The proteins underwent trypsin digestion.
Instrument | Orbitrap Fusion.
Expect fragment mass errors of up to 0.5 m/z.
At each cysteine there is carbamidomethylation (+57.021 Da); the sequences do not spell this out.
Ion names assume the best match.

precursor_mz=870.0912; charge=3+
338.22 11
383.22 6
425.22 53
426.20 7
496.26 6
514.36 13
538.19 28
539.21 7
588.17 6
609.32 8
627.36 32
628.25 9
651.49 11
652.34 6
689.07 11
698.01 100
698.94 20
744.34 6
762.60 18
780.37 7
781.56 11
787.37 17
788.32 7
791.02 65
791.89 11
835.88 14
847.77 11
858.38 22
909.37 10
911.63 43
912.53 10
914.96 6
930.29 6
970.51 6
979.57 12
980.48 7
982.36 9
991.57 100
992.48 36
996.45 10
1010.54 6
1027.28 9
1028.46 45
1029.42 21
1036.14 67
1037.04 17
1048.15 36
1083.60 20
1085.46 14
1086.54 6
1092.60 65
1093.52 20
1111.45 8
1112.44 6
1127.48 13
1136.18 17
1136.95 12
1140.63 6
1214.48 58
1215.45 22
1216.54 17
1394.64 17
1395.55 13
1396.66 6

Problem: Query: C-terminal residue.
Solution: R, that is, arginine.

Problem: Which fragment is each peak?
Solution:
ion	m/z
y2	338.22
y3	425.22
y4	538.19
y6	780.37
y7	909.37
y8	996.45
y9	1111.45
y11	1394.64
y11++	698.01
y12++	762.60
y13++	791.02
y14++	847.77
y16++	911.63
y17++	991.57
y18++	1048.15
b5	514.36
b6	627.36
b7	787.37
b8	858.38
b10	1028.46
b11	1085.46
b12	1214.48
b17++	914.96
b18++	979.57
b19++	1036.14
b20++	1092.60
b21++	1136.18
y17-H2O++	982.36
b5-H2O	496.26
b6-H2O	609.32
b10-H2O	1010.54
b18-H2O++	970.51
y19++ or b20-H2O++	1083.60
y3 13C	426.20
y4 13C	539.21
b6 13C	628.25
b7 13C	788.32
b10 13C	1029.42
b11 13C	1086.54
y9 13C	1112.44
b12 13C	1215.45
y11 13C	1395.55

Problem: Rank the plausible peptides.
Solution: {"LSELALCAGLGEPWDSEEILSYR": "99%"}

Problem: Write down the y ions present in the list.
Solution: y2, y3, y4, y6, y7, y8, y9, y11, y12, y13, y14, y16, y17 and y18.

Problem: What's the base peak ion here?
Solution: At m/z 991.57 the ion is y17++, which denotes the last 17 residues (CAGLGEPWDSEEILSYR), charge 2+.

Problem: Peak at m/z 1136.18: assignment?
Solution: That's b21++ at m/z 1136.18, in other words the first 21 residues (LSELALCAGLGEPWDSEEILS), charge 2+.